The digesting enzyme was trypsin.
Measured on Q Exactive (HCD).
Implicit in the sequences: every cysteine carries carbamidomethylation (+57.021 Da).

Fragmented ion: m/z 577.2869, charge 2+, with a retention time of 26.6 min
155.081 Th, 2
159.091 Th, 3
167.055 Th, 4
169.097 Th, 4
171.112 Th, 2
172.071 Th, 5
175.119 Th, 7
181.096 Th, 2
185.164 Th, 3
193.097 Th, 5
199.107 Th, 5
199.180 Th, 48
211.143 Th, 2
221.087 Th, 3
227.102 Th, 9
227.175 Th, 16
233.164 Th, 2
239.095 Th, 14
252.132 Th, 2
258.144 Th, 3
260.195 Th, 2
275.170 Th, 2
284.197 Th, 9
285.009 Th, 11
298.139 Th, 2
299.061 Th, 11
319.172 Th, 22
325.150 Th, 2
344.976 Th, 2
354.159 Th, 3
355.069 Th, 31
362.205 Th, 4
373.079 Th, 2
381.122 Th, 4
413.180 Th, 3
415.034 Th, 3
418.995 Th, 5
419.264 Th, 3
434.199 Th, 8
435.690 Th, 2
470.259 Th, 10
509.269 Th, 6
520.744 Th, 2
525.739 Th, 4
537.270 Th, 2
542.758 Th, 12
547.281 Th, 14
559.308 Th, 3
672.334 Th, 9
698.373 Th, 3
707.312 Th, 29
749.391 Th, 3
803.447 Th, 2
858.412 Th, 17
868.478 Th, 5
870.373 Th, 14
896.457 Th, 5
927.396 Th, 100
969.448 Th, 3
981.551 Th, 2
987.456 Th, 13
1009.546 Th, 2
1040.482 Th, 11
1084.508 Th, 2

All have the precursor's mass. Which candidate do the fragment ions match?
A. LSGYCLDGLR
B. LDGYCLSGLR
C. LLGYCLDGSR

C - LLGYCLDGSR.

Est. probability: 99%
Identified fragments: 171.112 [int LG], 175.119 [y(1)], 199.180 [a(2)], 227.175 [b(2)], 284.197 [b(3)], 319.172 [y(3)], 354.159 [y(6)++], 381.122 [int GYC], 434.199 [y(4)], 435.690 [y(7)++], 520.744 [y(9)++], 547.281 [y(5)], 707.312 [y(6)], 870.373 [y(7)], 927.396 [y(8)], 1040.482 [y(9)]
Likely also present: APEWYFSQK (2+), giving 169.097 [b(2)], 275.170 [y(2)], 298.139 [b(3)], 362.205 [y(3)], 509.269 [y(4)], 672.334 [y(5)], 858.412 [y(6)], 987.456 [y(7)], 1084.508 [y(8)]